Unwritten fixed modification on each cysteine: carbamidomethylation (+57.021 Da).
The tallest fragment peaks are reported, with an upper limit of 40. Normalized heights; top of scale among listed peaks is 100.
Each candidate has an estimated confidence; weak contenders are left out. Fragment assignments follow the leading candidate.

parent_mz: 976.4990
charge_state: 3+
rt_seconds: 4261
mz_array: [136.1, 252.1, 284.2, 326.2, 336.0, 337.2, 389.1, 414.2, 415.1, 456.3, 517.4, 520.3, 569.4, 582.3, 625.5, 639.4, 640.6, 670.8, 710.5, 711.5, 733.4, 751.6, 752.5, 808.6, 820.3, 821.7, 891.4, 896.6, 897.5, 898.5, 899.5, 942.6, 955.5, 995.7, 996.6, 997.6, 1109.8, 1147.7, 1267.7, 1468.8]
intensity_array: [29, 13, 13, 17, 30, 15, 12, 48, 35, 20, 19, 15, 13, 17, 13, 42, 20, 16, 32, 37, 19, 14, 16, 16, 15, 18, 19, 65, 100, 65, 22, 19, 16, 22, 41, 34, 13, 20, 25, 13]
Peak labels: 336.0 is b6++, 1267.7 is b12, 456.3 is b4, 1147.7 is y11, 942.6 is b9, 517.4 is y4, 891.4 is y8, 733.4 is y6, 520.3 is b10++, 820.3 is y7, 625.5 is b12-H2O++, 569.4 is b5
Best hit: RVEAITQGSPLDPATMIGAQASSEQLEK - 0.90
Formula: C123H207N35O45S; Calculated monoisotopic mass: 2926.4706 Da; Explained intensity: 22%

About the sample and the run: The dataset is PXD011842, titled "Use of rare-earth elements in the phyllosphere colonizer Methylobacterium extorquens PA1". The sample derives from Methylorubrum extorquens PA1. Conditions of this sample: strain: PA1; material: bacterial cells. Protein digestion was performed with trypsin. The spectra come from Orbitrap Fusion, and fragmentation was by HCD. Fragment masses are of low resolution, good to about 0.5 m/z.